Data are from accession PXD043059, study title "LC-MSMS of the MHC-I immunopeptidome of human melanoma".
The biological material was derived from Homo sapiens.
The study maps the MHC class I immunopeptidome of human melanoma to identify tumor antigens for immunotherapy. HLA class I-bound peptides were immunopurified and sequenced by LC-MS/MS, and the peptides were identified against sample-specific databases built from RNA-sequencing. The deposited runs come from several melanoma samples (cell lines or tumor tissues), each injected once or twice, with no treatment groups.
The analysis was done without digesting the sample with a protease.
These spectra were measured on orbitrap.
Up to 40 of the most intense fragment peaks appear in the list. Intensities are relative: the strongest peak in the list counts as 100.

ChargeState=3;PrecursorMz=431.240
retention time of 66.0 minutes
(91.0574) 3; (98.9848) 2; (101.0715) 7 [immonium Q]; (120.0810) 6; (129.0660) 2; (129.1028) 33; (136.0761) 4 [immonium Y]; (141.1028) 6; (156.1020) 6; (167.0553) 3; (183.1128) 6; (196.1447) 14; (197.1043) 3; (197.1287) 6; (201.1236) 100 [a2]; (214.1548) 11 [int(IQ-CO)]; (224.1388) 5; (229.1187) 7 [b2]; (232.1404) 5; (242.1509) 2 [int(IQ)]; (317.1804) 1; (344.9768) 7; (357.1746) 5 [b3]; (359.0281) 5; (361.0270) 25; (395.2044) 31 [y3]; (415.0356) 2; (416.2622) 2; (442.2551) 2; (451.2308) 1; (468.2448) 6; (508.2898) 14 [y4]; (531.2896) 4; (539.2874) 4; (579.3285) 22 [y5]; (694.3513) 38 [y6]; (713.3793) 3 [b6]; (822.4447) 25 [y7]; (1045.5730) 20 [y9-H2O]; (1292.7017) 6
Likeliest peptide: DIQIKDAIGRY, 0.99
Mods: none
Calculated monoisotopic mass: 1290.6932 Da
Share of listed intensity explained: 64%
Bonds covered: 7 of 10
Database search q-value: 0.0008
From protein: Threonine--tRNA ligase 1, cytoplasmic (TARS1, P26639)
Residues: 545-555
Order not fixed by the main ion series: D1-I2, G9-Y11